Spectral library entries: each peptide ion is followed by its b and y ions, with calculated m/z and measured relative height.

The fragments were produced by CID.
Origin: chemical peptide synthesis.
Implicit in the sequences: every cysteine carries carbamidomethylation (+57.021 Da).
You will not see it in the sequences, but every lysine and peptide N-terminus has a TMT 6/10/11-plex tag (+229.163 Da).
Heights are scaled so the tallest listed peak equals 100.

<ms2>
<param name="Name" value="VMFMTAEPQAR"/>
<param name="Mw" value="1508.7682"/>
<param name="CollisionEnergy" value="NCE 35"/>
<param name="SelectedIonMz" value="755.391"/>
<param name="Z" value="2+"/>
<m_z>246.156 329.239 460.279 471.267 600.310 607.348 671.347 738.388 772.395 839.436 903.435 910.473 1039.515 1050.504 1181.544 1264.627 1335.664</m_z>
<intensity>1 23 22 85 5 20 10 21 18 15 24 22 100 28 51 5 5</intensity>
<ann>"y2" "b1" "b2" "y4" "y5" "b3" "y6" "b4" "y7" "b5" "y8" "b6" "b7" "y9" "y10" "b9" "b10"</ann>
</ms2>

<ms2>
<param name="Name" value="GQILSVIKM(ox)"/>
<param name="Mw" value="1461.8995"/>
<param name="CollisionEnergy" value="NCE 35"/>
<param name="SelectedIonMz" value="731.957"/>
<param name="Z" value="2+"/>
<m_z>415.250 528.334 636.395 641.418 649.434 822.496 827.519 935.580 940.603</m_z>
<intensity>12 12 12 25 100 12 12 12 12</intensity>
<ann>"b2" "b3" "y3" "b4" "b8++" "y5" "b6" "y6" "b7"</ann>
</ms2>

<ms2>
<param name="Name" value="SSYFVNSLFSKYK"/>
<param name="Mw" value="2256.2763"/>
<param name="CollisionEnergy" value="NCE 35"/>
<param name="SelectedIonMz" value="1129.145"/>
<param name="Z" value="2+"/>
<m_z>317.202 376.276 404.234 539.339 567.298 622.394 665.910 714.366 722.932 772.466 813.434 846.000 859.980 896.597 927.477 941.511 971.048 983.629 1014.509 1130.697 1243.781 1274.662 1330.813 1361.694 1444.856 1543.925 1690.993 1718.952 1854.057 1882.015 1941.089</m_z>
<intensity>1 32 17 61 49 3 4 73 11 23 65 18 28 31 64 44 33 78 37 2 41 34 51 13 100 66 52 32 21 27 14</intensity>
<ann>"b1" "y1" "b2" "y2" "b3" "y6++" "y7++" "b4" "y8++" "y9++" "b5" "y10++" "b11++" "y3" "b6" "b12++" "y12++" "y4" "b7" "y5" "y6" "b9" "y7" "b10" "y8" "y9" "y10" "b11" "y11" "b12" "y12"</ann>
</ms2>

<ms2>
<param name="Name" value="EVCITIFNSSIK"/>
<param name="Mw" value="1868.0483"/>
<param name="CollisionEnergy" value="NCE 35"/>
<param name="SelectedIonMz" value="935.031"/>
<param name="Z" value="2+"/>
<m_z>359.213 376.276 458.281 462.771 489.360 569.837 576.392 618.312 626.379 663.424 706.394 731.396 755.929 777.467 832.444 924.535 945.528 1037.619 1092.596 1138.667 1206.639 1251.751 1293.671 1380.703 1411.782 1493.787 1510.850</m_z>
<intensity>38 55 32 2 16 2 30 76 2 33 2 59 5 52 74 56 34 45 29 100 24 25 11 12 44 19 28</intensity>
<ann>"b1" "y1" "b2" "y6++" "y2" "y8++" "y3" "b3" "y9++" "y4" "y10++" "b4" "y11++" "y5" "b5" "y6" "b6" "y7" "b7" "y8" "b8" "y9" "b9" "b10" "y10" "b11" "y11"</ann>
</ms2>

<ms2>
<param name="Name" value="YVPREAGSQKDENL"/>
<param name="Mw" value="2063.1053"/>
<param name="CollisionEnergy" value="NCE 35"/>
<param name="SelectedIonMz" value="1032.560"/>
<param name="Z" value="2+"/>
<m_z>393.234 492.302 745.456 786.913 787.956 836.447 845.470 847.472 874.498 909.991 945.536 967.013 1002.557 1062.563 1119.584 1190.621 1217.648 1319.664 1572.818 1671.886</m_z>
<intensity>5 7 2 7 8 10 100 5 4 12 7 13 9 1 2 5 2 2 5 2</intensity>
<ann>"b1" "b2" "b4" "y12++" "b10++" "y13++" "b11++" "y5" "b5" "b12++" "b6" "b13++" "b7" "y7" "y8" "y9" "b9" "y10" "y12" "y13"</ann>
</ms2>

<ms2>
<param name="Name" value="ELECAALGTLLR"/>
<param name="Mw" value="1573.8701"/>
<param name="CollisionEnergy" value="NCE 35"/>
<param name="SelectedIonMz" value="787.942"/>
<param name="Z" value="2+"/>
<m_z>288.203 359.213 401.287 472.297 487.776 502.335 552.298 559.356 601.339 608.840 672.440 743.477 761.370 814.515 832.407 903.444 974.545 1016.528 1073.550 1103.588 1174.598 1216.672 1287.682 1400.766</m_z>
<intensity>4 54 6 39 2 8 1 39 66 1 28 36 35 28 40 100 92 57 20 53 23 78 15 37</intensity>
<ann>"y2" "b1" "y3" "b2" "y9++" "y4" "y10++" "y5" "b3" "y11++" "y6" "y7" "b4" "y8" "b5" "b6" "y9" "b7" "b8" "y10" "b9" "y11" "b10" "b11"</ann>
</ms2>

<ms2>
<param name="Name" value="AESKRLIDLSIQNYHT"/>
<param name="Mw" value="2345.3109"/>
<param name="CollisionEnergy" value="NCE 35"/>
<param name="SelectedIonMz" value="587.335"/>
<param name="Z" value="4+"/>
<m_z>257.124 301.207 344.219 420.188 430.250 437.774 457.950 495.645 515.824 524.656 534.231 562.350 572.366 605.036 610.686 639.697 643.051 682.711 686.422 697.405 742.964 786.480 843.022 907.051 959.041 964.073 975.489</m_z>
<intensity>3 1 2 1 2 1 97 2 2 9 1 40 31 22 2 2 100 5 8 66 3 4 3 5 2 18 5</intensity>
<ann>"y2" "b1" "b5+++" "y3" "b2" "b4++" "b8+++" "b9+++" "b5++" "b10+++" "y4" "b11+++" "b6++" "b12+++" "y13+++" "y14+++" "b13+++" "y15+++" "b8++" "b14+++" "b9++" "b10++" "b11++" "b12++" "y14++" "b13++" "y8"</ann>
</ms2>

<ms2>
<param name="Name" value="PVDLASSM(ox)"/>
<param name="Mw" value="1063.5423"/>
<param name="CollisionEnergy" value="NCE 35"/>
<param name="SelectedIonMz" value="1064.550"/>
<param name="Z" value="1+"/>
<m_z>426.291 541.318 639.265 654.402 725.440 812.472 899.504</m_z>
<intensity>12 100 3 44 72 45 67</intensity>
<ann>"b2" "b3" "y6" "b4" "b5" "b6" "b7"</ann>
</ms2>

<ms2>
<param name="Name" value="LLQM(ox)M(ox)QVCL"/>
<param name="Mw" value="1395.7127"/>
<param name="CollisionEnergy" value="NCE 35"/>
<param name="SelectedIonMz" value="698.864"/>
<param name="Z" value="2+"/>
<m_z>292.133 343.254 391.201 456.338 519.260 584.397 666.295 731.432 813.330 878.468 941.389 1006.526 1054.473 1105.595</m_z>
<intensity>42 4 6 8 3 8 8 5 5 5 6 14 4 100</intensity>
<ann>"y2" "b1" "y3" "b2" "y4" "b3" "y5" "b4" "y6" "b5" "y7" "b6" "y8" "b7"</ann>
</ms2>

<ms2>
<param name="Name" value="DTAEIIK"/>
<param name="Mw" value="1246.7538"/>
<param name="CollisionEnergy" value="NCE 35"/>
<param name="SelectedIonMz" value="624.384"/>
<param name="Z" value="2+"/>
<m_z>345.197 376.276 401.765 446.245 489.360 517.282 602.444 646.325 731.486 759.409 802.524 872.493 903.571</m_z>
<intensity>43 74 7 23 63 40 100 76 37 63 34 46 45</intensity>
<ann>"b1" "y1" "y5++" "b2" "y2" "b3" "y3" "b4" "y4" "b5" "y5" "b6" "y6"</ann>
</ms2>

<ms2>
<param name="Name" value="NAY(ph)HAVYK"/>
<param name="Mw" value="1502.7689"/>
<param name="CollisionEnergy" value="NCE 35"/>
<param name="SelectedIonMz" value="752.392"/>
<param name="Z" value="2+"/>
<m_z>344.213 355.226 376.276 398.173 415.250 433.692 483.226 539.339 545.270 564.758 580.789 638.407 658.280 709.445 795.339 846.503 866.376 965.444 1089.533 1128.508 1160.570</m_z>
<intensity>22 2 90 3 12 9 1 100 6 5 5 44 33 94 20 33 38 59 15 48 22</intensity>
<ann>"b1" "y4++" "y1" "b4++" "b2" "b5++" "b6++" "y2" "y6++" "b7++" "y7++" "y3" "b3" "y4" "b4" "y5" "b5" "b6" "y6" "b7" "y7"</ann>
</ms2>

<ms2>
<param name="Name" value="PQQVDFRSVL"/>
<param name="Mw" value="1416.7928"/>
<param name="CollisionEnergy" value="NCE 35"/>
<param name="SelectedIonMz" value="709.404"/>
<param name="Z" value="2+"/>
<m_z>455.282 474.303 550.806 583.340 594.322 621.372 643.856 682.409 736.399 797.435 835.467 944.504 963.526</m_z>
<intensity>3 1 9 5 11 93 19 9 2 100 2 2 1</intensity>
<ann>"b2" "y4" "b7++" "b3" "b8++" "y5" "b9++" "b4" "y6" "b5" "y7" "b6" "y8"</ann>
</ms2>

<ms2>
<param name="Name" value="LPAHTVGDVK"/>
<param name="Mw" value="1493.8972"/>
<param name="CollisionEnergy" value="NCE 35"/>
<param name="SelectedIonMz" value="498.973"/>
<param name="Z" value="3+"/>
<m_z>324.200 324.705 343.254 375.229 376.276 424.763 440.307 453.274 475.344 492.787 510.787 511.344 528.306 560.322 576.832 590.371 647.393 648.403 746.461 749.451 847.509 848.519</m_z>
<intensity>1 8 1 19 10 9 1 7 12 100 1 16 1 6 1 5 21 9 6 1 2 1</intensity>
<ann>"y4++" "b4++" "b1" "b5++" "y1" "b6++" "b2" "b7++" "y2" "y7++" "b8++" "b3" "y8++" "b9++" "y9++" "y3" "y4" "b4" "y5" "b5" "y6" "b6"</ann>
</ms2>

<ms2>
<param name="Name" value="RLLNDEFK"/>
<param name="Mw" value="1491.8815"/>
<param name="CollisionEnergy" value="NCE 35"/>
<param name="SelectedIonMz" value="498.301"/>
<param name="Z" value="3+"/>
<m_z>363.745 376.276 386.271 421.258 485.780 523.344 559.314 612.439 652.387 726.482 767.414 841.509</m_z>
<intensity>4 14 1 100 13 21 3 1 33 1 3 2</intensity>
<ann>"b4++" "y1" "b1" "b5++" "b6++" "y2" "b7++" "b3" "y3" "b4" "y4" "b5"</ann>
</ms2>